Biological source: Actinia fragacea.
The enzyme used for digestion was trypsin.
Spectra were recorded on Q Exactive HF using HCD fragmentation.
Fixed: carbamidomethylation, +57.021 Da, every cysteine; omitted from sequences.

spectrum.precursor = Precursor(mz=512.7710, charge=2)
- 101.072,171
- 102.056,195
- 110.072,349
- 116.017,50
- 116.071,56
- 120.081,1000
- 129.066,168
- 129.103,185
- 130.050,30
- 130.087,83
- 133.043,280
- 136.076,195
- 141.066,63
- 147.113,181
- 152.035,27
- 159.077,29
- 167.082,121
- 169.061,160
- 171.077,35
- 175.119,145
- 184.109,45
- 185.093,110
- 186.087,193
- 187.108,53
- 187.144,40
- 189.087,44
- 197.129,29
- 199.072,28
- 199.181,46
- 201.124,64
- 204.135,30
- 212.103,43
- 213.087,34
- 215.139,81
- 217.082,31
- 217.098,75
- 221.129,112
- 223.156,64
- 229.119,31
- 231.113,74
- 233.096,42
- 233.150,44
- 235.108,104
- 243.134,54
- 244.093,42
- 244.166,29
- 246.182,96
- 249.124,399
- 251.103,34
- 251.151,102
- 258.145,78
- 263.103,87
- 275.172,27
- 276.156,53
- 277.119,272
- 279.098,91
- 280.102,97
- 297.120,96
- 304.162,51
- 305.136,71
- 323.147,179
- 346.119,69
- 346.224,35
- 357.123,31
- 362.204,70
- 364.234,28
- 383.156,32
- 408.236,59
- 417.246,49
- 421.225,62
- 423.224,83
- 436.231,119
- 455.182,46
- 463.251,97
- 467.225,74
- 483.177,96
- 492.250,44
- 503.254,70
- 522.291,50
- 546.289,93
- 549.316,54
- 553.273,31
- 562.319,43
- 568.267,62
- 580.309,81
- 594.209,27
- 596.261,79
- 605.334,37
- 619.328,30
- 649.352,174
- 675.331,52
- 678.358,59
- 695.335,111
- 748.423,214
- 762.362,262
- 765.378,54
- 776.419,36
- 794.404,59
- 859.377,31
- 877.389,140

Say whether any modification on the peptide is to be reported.
No modification to report.

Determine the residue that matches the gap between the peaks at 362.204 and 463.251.
They sit 101.047 apart, and that matches threonine (T) (residue mass 101.048).

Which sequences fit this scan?
1. FEVSVTSQK, confident, 99%

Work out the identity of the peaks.
F immonium = 120.081; a2 = 249.124; b2 = 277.119; y7 = 748.423; E immonium = 102.056; y1-H2O = 129.103; y1 = 147.113; y6 = 649.352; Q immonium = 101.072; y4 = 463.251; y1-NH3 = 130.087; y2-NH3 = 258.145; y3 = 362.204; y5 = 562.319; y2 = 275.172

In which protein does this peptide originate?
Integrin beta (LOC116306714, A0A6P8IZR4, Actinia tenebrosa), residues 411 to 419.

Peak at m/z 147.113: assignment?
The peak at m/z 147.113 is assigned to y1, which represents the last residue (K), charge 1+.

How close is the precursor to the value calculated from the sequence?
With a calculated m/z of 512.7691, the error comes to +3.7 ppm.